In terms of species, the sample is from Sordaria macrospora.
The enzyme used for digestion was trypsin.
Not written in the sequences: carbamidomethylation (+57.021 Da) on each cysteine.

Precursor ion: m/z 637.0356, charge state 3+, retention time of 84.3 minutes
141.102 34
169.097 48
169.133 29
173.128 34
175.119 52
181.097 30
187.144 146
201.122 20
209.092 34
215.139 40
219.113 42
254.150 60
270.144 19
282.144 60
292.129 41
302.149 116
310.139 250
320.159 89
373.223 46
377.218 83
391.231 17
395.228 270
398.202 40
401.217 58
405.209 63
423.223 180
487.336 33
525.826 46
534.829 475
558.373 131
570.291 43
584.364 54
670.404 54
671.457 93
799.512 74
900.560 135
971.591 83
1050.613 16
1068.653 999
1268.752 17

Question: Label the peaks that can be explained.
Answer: y1 = 175.119, y4 = 487.336, y5 = 558.373, y6 = 671.457, y7 = 799.512, y8 = 900.560, y9 = 971.591, y10 = 1068.653, y10 2+ = 534.829, y11 2+ = 584.364, y12 = 1268.752, y13 2+ = 670.404, b2 = 209.092, b3 = 310.139, b4 = 423.223, b5 = 570.291, y10-H2O 2+ = 525.826, b3-H2O = 292.129, b4-H2O = 405.209, a2 = 181.097, a3 = 282.144, a4 = 395.228, PA-CO internal = 141.102, PA internal = 169.097, TV-CO internal = 173.128, TL-CO internal = 187.144, TV internal = 201.122, TL internal = 215.139, FA internal = 219.113, PAT internal = 270.144, FAT-H2O internal = 302.149, FAT internal = 320.159, PATQ internal = 398.202

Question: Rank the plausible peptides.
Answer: (-17.03)-QPTLFATVPATQIAALKR 99%

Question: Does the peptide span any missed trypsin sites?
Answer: 1, C-terminal to K17.

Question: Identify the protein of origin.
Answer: Spindle assembly checkpoint component MAD1 (SMACR_01182, A0A8S8ZX44), residues 660 to 677.

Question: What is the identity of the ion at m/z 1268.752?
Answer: Ion y12 is the peak at m/z 1268.752: the last 12 residues (TVPATQIAALKR), charge 1+.